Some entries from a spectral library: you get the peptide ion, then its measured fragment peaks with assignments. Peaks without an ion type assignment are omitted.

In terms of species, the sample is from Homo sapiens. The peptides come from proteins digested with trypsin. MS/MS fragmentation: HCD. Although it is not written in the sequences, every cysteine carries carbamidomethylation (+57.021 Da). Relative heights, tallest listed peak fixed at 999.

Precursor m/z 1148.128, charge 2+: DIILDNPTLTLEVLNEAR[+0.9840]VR
175.12; 346 [y1]
185.16; 117 [internal VL-28]
199.18; 100 [internal II-28]
201.12; 407 [a2]
213.16; 106 [internal VL]
227.18; 149 [internal II]
229.12; 904 [b2]
274.19; 209 [y2]
342.20; 999 [b3]
343.16; 162 [internal LDN]
431.27; 139 [y3]
455.29; 192 [b4]
456.25; 111 [internal ILDN]
502.31; 175 [y4]
570.31; 89 [b5]
631.35; 90 [y5]
684.36; 114 [b6]
745.39; 355 [y6]
858.48; 372 [y7]
957.55; 303 [y8]
1069.57; 83 [y9-17]
1086.59; 372 [y9]
1199.67; 290 [y10]
1283.70; 115 [y11-17]
1300.72; 466 [y11]
1413.80; 121 [y12]
1594.88; 114 [y14-17]
1611.91; 322 [y14]
Posterior probability: 99%

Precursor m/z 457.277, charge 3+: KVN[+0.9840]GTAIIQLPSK
129.10; 147 [y1-18]
130.09; 30 [y1-17]
147.11; 137 [y1]
185.09; 35 [internal PS]
200.18; 30 [a2]
214.16; 35 [internal IQ-28]
216.14; 30 [y2-18]
234.15; 131 [y2]
242.15; 157 [internal IQ]
277.67; 30 [y5-18^2+]
313.19; 77 [y3-18]
331.20; 999 [y3]
334.70; 32 [y6-17^2+]
343.22; 29 [y6^2+]
345.14; 127 [internal N[+0.9840]GTA]
355.24; 30 [internal IIQ]
444.28; 328 [y4]
483.26; 100 [b5-18]
501.27; 79 [b5]
544.31; 106 [a6]
555.32; 342 [y5-17]
572.30; 531 [b6]
667.38; 91 [b7-18]
685.41; 744 [precursor^2+]
Posterior probability: 99%

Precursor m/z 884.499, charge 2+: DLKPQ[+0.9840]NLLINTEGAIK
129.10; 999 [y1-18]
130.09; 16 [y1-17]
147.11; 34 [y1]
201.12; 54 [a2]
227.10; 28 [internal PQ[+0.9840]]
260.20; 25 [y2]
341.15; 49 [internal PQ[+0.9840]N]
388.26; 55 [y4]
454.23; 32 [internal PQ[+0.9840]NL]
706.40; 45 [y13^2+]
732.39; 51 [y7]
770.44; 145 [y14^2+]
826.98; 36 [y15^2+]
845.47; 125 [y8]
875.99; 119 [precursor-17^2+]
958.56; 144 [y9]
1185.68; 132 [y11]
1411.78; 719 [y13]
Posterior probability: 95%